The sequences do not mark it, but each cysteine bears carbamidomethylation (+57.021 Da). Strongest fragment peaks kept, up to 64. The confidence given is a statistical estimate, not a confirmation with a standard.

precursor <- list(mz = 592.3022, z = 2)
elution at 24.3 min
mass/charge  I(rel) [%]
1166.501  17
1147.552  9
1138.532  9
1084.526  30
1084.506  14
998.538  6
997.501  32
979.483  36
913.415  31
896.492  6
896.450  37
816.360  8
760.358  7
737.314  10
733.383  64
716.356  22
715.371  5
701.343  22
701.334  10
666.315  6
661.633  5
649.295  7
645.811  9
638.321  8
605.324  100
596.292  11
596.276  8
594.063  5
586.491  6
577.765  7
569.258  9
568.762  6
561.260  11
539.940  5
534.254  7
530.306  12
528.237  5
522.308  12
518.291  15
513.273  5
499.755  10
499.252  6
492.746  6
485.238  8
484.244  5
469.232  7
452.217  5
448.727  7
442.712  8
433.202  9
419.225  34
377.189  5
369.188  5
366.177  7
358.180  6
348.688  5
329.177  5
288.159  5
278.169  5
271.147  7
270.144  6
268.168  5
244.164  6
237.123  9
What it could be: {"VSTYQSVSGAGK": 0.99}
Modified residues: none
Chemical formula: C50H82N14O19
Monoisotopic mass: 1182.5881 Da
Matched intensity: 53%
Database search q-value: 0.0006
From protein: Aspartate-semialdehyde dehydrogenase (asd, A0A0H3C356)
Residues: 152-163
Neutral mass: 1182.590 Da
Specificity: one end was not made by the enzyme
Annotation:
mz,ion
270.14,b3-H2O
288.16,b3
419.23,y5
433.20,b4-H2O
448.73,y9^2
499.25,y10^2
518.29,y6
534.25,y11-NH3^2
561.26,b5-H2O
605.32,y7
666.32,b6
715.37,y8-H2O
716.36,y8-NH3
733.38,y8
896.45,y9
979.48,y10-H2O
997.50,y10
1084.53,y11

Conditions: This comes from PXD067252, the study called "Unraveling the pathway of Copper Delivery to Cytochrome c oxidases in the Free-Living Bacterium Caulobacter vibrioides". Sample source (organism): Caulobacter vibrioides NA1000. Sample conditions: strain: NA1000; material: whole cells. The proteins were cleaved with trypsin. What were the spectra measured on? timsTOF Pro.